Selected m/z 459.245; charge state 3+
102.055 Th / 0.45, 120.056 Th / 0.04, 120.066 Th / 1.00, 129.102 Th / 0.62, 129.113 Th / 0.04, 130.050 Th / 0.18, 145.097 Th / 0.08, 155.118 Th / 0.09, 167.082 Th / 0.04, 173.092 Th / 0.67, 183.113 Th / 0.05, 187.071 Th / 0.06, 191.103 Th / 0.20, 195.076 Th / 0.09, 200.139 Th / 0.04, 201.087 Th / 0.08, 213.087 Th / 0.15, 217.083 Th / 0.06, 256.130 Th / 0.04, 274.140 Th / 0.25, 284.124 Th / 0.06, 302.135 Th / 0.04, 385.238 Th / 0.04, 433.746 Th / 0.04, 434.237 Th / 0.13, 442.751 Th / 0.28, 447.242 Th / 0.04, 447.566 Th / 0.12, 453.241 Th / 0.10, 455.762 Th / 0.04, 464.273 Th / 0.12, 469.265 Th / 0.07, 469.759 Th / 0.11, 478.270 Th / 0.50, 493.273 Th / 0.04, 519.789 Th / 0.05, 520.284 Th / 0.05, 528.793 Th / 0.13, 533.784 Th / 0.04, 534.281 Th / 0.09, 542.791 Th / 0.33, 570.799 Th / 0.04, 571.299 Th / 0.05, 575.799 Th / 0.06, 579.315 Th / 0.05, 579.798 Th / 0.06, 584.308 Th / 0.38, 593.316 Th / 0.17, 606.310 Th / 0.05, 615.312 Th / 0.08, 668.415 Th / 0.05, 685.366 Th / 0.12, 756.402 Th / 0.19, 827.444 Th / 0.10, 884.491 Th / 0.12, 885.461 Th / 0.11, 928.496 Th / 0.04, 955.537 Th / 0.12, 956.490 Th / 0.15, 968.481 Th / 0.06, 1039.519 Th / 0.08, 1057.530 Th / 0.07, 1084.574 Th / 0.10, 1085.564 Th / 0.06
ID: KAGARALTDAETAT
P(correct): 0.99
Theoretical neutral mass: 1374.7103 Da
Share of listed intensity explained: 64%
Bond coverage: 8 of 13
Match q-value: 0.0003
From protein: Parvalbumin (D2KQG1)
Residues: 72-85
Observed mass: 1374.713 Da
Order not shown by the fragments: K1-A2, G3-L7
Peak assignments:
102.055	y_1-H2O
120.066	y_1
129.113	imm R
173.092	y_2-H2O
183.113	b_2-NH3
187.071	internal-DA
191.103	y_2
200.139	b_2
201.087	internal-AE
217.083	internal-TD
274.140	y_3-H2O
284.124	internal-AET-H2O
302.135	internal-AET
385.238	b_8^2+
433.746	b_9-H2O^2+
434.237	b_9-NH3^2+
442.751	b_9^2+
453.241	p-H2O^3+
469.265	b_10-H2O^2+
469.759	b_10-NH3^2+
478.270	b_10^2+
533.784	b_11-H2O^2+
534.281	b_11-NH3^2+
542.791	b_11^2+
584.308	b_12-H2O^2+
593.316	b_12^2+
615.312	y_13-H2O^2+
668.415	b_7
884.491	b_9
955.537	b_10
1084.574	b_11

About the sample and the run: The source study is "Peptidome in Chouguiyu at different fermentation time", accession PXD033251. Sample origin: Siniperca chuatsi. Conditions of this sample: material: fermented fish (Chouguiyu); treatment: spontaneous fermentation; time: 8 days fermentation; extract: peptide extract (0.01 M HCl, ethanol deproteinised). Digestion: none; peptides measured without protease treatment. Instrument: Q Exactive HF, HCD.